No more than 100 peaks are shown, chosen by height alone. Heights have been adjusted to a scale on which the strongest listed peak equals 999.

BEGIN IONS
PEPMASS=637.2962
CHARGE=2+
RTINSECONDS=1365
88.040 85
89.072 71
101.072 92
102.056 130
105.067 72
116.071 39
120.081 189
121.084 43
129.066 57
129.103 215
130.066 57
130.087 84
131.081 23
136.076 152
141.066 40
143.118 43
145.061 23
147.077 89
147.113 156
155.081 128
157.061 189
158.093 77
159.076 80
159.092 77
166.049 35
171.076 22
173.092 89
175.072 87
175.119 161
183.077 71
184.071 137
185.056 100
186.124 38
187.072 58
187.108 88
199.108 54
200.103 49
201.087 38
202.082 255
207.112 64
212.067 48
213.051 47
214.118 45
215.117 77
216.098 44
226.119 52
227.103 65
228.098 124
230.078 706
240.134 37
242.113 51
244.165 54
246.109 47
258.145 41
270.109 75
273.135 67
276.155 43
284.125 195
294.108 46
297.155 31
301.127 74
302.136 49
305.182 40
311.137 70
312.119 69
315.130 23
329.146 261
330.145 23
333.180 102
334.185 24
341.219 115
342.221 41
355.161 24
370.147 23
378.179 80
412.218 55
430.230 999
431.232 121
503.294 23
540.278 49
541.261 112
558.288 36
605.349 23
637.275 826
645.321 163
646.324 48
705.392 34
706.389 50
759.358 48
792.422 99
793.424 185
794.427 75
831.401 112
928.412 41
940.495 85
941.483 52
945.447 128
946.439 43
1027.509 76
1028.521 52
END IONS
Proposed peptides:
* NDVNWSQPGEK | 99%
Modifications: none; Molecular formula: C54H80N16O20; Calculated mass: 1272.5735 Da; Intensity explained: 51%; Backbone bonds with an ion: 9 of 10; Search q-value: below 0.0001; Precursor neutral mass: 1272.578 Da; Order taken from the database: N1-D2
Assignments: imm(D) = 88.040, imm(Q) = 101.072, imm(E) = 102.056, y1-H2O = 129.103, y1-NH3 = 130.087, y1 = 147.113, internal-PG = 155.081, internal-GE-CO = 159.076, imm(W) = 159.092, internal-VN-CO = 186.124, internal-GE = 187.072, a2 = 202.082, b2-H2O = 212.067, b2-NH3 = 213.051, internal-VN = 214.118, internal-SQ = 216.098, internal-QP = 226.119, b2 = 230.078, y2-H2O = 258.145, internal-NW-CO = 273.135, y2 = 276.155, internal-PGE = 284.125, internal-NW = 301.127, b3-H2O = 311.137, b3-NH3 = 312.119, b3 = 329.146, y3 = 333.180, y3 13C = 334.185, y4-H2O = 412.218, y4 = 430.230, y4 13C = 431.232, y5-H2O = 540.278, y5-NH3 = 541.261, y5 = 558.288, y6 = 645.321, y6 13C = 646.324, y7 = 831.401, y8-NH3 = 928.412, y8 = 945.447
Further peaks fit a co-eluting peptide: SSASFSTTAVSAR (2+, m/z 636.31): b2 = 175.072, y1 = 175.119, b3 = 246.109, y5 = 503.294, y7 = 705.392, y8 = 792.422

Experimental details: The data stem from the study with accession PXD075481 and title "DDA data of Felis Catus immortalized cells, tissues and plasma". Taxon: Felis catus. Conditions of this sample: material: brain tissue; health: healthy. The protein sample was treated with trypsin for digestion. Precursors were fragmented using HCD; instrument: Q Exactive HF.